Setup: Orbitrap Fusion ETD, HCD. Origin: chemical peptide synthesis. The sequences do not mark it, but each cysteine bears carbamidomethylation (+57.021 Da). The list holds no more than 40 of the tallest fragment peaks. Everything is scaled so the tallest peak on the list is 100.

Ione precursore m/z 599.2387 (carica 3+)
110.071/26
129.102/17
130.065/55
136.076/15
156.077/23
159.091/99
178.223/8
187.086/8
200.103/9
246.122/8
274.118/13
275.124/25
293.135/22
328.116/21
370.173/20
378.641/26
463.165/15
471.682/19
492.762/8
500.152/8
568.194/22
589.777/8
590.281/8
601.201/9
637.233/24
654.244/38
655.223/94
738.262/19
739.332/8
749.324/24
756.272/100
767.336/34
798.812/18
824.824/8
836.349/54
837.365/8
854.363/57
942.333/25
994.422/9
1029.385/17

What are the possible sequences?
#1 AQHDDSLSWTSCDHH [99%]

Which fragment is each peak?
immonium H 110.071 | y_1 156.077 | immonium W 159.091 | b_2 200.103 | internal SW-CO 246.122 | internal SW 274.118 | y_2-H2O 275.124 | y_2 293.135 | y_5++ 328.116 | y_6++ 378.641 | y_7++ 471.682 | internal SCDH 500.152 | y_4 568.194 | b_6 654.244 | y_5 655.223 | y_6-H2O 738.262 | a_7 739.332 | b_7-H2O 749.324 | y_6 756.272 | b_7 767.336 | y_13++ 798.812 | b_8-H2O 836.349 | b_8-H2O iso1 837.365 | b_8 854.363 | y_8 1029.385

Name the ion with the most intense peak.
The peak at m/z 756.272 is the ion y_6, which here means the last 6 residues (TSCDHH), charge 1+.

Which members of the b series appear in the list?
b2, b6, b7 and b8.